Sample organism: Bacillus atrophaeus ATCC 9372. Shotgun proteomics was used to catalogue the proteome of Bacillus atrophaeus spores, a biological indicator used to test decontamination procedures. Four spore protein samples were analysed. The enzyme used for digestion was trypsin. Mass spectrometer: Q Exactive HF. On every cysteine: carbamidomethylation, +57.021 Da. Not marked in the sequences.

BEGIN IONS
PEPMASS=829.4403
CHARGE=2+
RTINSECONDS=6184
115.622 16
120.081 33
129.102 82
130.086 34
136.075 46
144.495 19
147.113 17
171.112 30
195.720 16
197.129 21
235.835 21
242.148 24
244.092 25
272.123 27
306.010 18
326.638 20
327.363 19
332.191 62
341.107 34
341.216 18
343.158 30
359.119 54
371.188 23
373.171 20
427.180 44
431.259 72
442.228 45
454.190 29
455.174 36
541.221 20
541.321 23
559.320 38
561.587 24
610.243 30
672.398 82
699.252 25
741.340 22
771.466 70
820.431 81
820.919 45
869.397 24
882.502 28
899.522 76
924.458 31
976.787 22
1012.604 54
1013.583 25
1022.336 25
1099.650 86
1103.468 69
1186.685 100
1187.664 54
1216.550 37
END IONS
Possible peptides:
#1 QDDLSSLQVLQVGGAK [0.99]
PTMs: none
Theoretical neutral mass: 1656.8683 Da
Matched intensity: 61%
Bond coverage: 12 of 15
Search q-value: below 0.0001
Protein's organism: Bacillus atrophaeus
Neutral mass: 1656.866 Da
Residues whose order the peaks leave open: Q1-D2, G13-A15
Ion assignments: y1-H2O 129.102, y1-NH3 130.086, y1 147.113, internal LQ 242.148, b2 244.092, y4 332.191, b3-H2O 341.107, internal LQV 341.216, b3 359.119, y5 431.259, b4-H2O 454.190, b4-NH3 455.174, b5-H2O 541.221, y11-H2O++ 541.321, y6 559.320, y7 672.398, b7-H2O 741.340, y8 771.466, parent-H2O++ 820.431, parent-NH3++ 820.919, b8-H2O 869.397, y9-NH3 882.502, y9 899.522, y10 1012.604, y11 1099.650, y12 1186.685